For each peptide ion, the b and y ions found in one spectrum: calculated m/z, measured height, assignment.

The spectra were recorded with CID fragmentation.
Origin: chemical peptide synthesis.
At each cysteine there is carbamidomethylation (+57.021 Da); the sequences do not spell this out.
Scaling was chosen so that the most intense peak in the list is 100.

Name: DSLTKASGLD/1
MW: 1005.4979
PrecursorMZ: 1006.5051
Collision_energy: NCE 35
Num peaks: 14
304.15 1 y3
316.15 2 b3
391.18 1 y4
417.20 20 b4
462.22 1 y5
545.29 11 b5
590.31 20 y6
616.33 46 b6
691.36 21 y7
703.36 32 b7
760.38 16 b8
804.45 9 y8
873.47 100 b9
891.48 76 y9

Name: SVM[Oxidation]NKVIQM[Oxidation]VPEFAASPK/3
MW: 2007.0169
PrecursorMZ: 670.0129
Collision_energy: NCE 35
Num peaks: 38
237.14 1 y5++
244.17 2 y2
331.20 4 y3
334.14 1 b3
375.20 1 y7++
402.23 1 y4
423.72 16 y8++
448.19 1 b4
458.75 4 b8++
473.26 3 y9++
473.27 3 y5
532.27 62 b9++
546.77 4 y10++
576.28 3 b5
581.80 42 b10++
610.80 6 y11++
620.34 4 y6
630.33 2 b11++
667.34 1 y12++
675.35 1 b6
694.85 2 b12++
716.88 2 y13++
749.38 2 y7
780.93 2 y14++
788.43 6 b7
837.95 8 y15++
839.42 11 b15++
846.44 100 y8
882.94 5 b16++
916.49 3 b8
931.46 3 b17++
945.50 5 y9
1063.53 2 b9
1092.54 5 y10
1162.60 8 b10
1220.60 1 y11
1333.68 1 y12
1535.76 1 b13

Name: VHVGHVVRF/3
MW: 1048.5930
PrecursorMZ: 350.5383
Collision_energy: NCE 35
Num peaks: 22
166.09 9 y1
197.12 1 b4++
211.13 1 y3++
237.13 45 b2
260.67 14 y4++
265.65 30 b5++
315.18 8 b6++
322.19 6 y2
329.20 24 y5++
336.20 7 b3
357.71 11 y6++
393.22 4 b4
407.24 100 y7++
421.26 33 y3
442.76 2 b8++
475.77 55 y8++
520.32 26 y4
530.28 18 b5
629.35 1 b6
657.38 1 y5
714.40 3 y6
813.47 1 y7

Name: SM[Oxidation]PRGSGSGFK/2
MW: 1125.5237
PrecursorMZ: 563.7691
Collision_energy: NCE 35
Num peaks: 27
235.07 12 b2
273.13 1 b5++
294.18 16 y2
320.16 1 y7++
332.13 1 b3
345.16 1 b7++
351.20 16 y3
388.67 1 b8++
398.21 9 y8++
417.18 7 b9++
438.23 48 y4
446.74 83 y9++
488.23 15 b4
490.72 14 b10++
495.26 9 y5
520.25 8 y10++
545.25 18 b5
582.29 6 y6
632.28 10 b6
639.31 20 y7
689.30 11 b7
776.34 15 b8
795.41 4 y8
833.36 51 b9
892.46 61 y9
980.43 100 b10
1039.50 1 y10

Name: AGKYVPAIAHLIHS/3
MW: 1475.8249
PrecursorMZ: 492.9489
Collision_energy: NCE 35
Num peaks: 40
210.62 1 b4++
235.14 8 y4++
243.11 9 y2
257.16 7 b3
260.15 1 b5++
303.67 20 y5++
308.68 5 b6++
339.19 18 y6++
344.19 7 b7++
356.19 12 y3
395.73 15 y7++
400.74 15 b8++
420.22 18 b4
431.25 4 y8++
436.26 14 b9++
469.28 54 y4
479.78 50 y9++
504.78 21 b10++
519.29 23 b5
529.31 20 y10++
561.33 46 b11++
606.34 42 y5
610.84 52 y11++
616.35 5 b6
617.87 100 b12++
674.89 4 y12++
677.37 36 y6
686.40 16 b13++
687.38 69 b7
703.40 4 y13++
790.46 7 y7
800.47 17 b8
861.49 3 y8
871.50 18 b9
958.55 11 y9
1008.56 1 b10
1057.62 1 y10
1121.65 1 b11
1220.68 1 y11
1234.73 1 b12

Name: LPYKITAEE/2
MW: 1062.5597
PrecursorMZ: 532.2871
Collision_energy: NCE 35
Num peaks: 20
211.14 4 b2
277.10 2 y2
345.69 1 y6++
348.14 2 y3
358.72 1 b6++
374.21 2 b3
394.24 1 b7++
427.22 3 y7++
449.19 3 y4
458.76 10 b8++
475.75 100 y8++
502.30 3 b4
562.27 2 y5
615.39 3 b5
690.37 6 y6
716.43 6 b6
787.47 7 b7
853.43 18 y7
916.51 14 b8
950.48 8 y8

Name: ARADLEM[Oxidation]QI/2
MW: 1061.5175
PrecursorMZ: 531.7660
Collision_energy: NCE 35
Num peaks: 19
207.61 1 b4++
228.15 5 b2
260.16 10 y2
264.15 1 b5++
299.18 1 b3
328.67 1 b6++
402.19 30 b7++
407.20 18 y3
414.21 17 b4
466.22 100 b8++
496.25 2 y8++
527.29 2 b5
536.24 1 y4
649.32 3 y5
656.34 38 b6
764.35 1 y6
803.37 34 b7
835.39 5 y7
931.43 17 b8

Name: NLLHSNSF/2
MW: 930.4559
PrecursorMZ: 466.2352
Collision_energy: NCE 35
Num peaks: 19
166.09 39 y1
228.13 42 b2
253.12 21 y2
283.16 1 b5++
296.13 1 y5++
340.18 1 b6++
341.22 8 b3
352.67 3 y6++
367.16 4 y3
383.70 24 b7++
409.21 8 y7++
454.19 5 y4
478.28 9 b4
565.31 3 b5
591.25 13 y5
679.35 24 b6
704.34 100 y6
766.38 83 b7
817.42 2 y7

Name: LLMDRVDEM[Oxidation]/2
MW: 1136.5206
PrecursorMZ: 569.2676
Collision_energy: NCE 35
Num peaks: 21
166.05 4 y1
227.18 26 b2
295.10 7 y2
315.18 1 b5++
358.22 2 b3
390.66 1 y6++
410.12 11 y3
422.22 1 b7++
456.18 18 y7++
473.24 4 b4
486.74 1 b8++
509.19 5 y4
512.73 8 y8++
629.34 8 b5
665.29 6 y5
728.41 22 b6
780.32 23 y6
843.44 24 b7
911.36 100 y7
972.48 28 b8
1024.44 3 y8

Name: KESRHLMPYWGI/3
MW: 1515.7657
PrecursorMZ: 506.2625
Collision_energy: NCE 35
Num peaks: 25
173.09 1 b3++
189.12 8 y2
251.14 1 b4++
258.14 1 b2
319.67 1 b5++
345.18 1 b3
375.20 5 y3
376.21 3 b6++
441.73 16 b7++
490.26 5 b8++
501.28 1 b4
508.75 1 y8++
538.27 1 y4
571.79 12 b9++
630.32 3 y10++
635.32 5 y5
638.34 2 b5
664.83 79 b10++
693.34 100 b11++
694.84 13 y11++
751.42 1 b6
766.36 1 y6
879.44 1 y7
882.46 1 b7
979.51 1 b8

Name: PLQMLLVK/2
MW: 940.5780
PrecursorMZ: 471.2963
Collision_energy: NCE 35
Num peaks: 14
147.11 4 y1
211.14 21 b2
246.18 6 y2
302.20 1 y5++
339.20 16 b3
359.27 6 y3
366.23 1 y6++
422.77 3 y7++
583.33 5 b5
603.39 25 y5
696.41 11 b6
731.45 100 y6
795.48 8 b7
844.53 19 y7

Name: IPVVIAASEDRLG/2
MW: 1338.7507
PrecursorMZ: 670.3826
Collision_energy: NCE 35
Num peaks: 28
189.12 1 y2
211.14 2 b2
310.21 4 b3
345.22 4 y3
374.19 1 y7++
409.28 24 b4
460.25 13 y4
466.25 1 y9++
515.78 1 y10++
522.36 14 b5
565.31 5 y11++
576.32 36 b11++
589.29 15 y5
593.40 15 b6
613.84 16 y12++
632.87 100 b12++
664.44 1 b7
676.33 17 y6
747.36 42 y7
751.47 1 b8
818.40 49 y8
880.51 4 b9
931.48 38 y9
995.54 3 b10
1030.55 18 y10
1129.62 9 y11
1151.64 10 b11
1226.67 2 y12

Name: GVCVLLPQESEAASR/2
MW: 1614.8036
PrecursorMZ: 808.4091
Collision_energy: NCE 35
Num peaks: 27
262.15 1 y2
317.13 3 b3
333.19 2 y3
375.17 1 y7++
404.23 1 y4
416.20 3 b4
529.28 17 b5
533.27 1 y5
544.27 1 y10++
620.30 3 y6
642.36 55 b6
650.35 2 y12++
730.36 9 y13++
739.42 2 b7
749.34 2 y7
867.48 1 b8
877.40 2 y8
974.45 100 y9
996.52 2 b9
1083.55 1 b10
1087.54 35 y10
1200.62 12 y11
1212.59 1 b11
1283.63 1 b12
1299.69 2 y12
1354.67 2 b13
1441.70 1 b14

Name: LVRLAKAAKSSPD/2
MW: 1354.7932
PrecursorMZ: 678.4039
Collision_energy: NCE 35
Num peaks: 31
213.16 2 b2
231.10 42 y2
318.13 11 y3
338.17 1 y7++
341.24 3 b6++
369.26 13 b3
402.22 1 y8++
405.16 3 y4
412.28 6 b8++
476.33 75 b9++
482.34 3 b4
494.28 3 y10++
519.84 20 b10++
533.26 26 y5
553.38 13 b5
563.36 100 b11++
572.33 7 y11++
604.29 18 y6
611.89 65 b12++
621.86 3 y12++
681.48 5 b6
752.51 18 b7
803.43 6 y8
823.55 43 b8
874.46 3 y9
951.65 45 b9
987.55 9 y10
1038.68 17 b10
1125.71 44 b11
1143.65 2 y11
1222.76 1 b12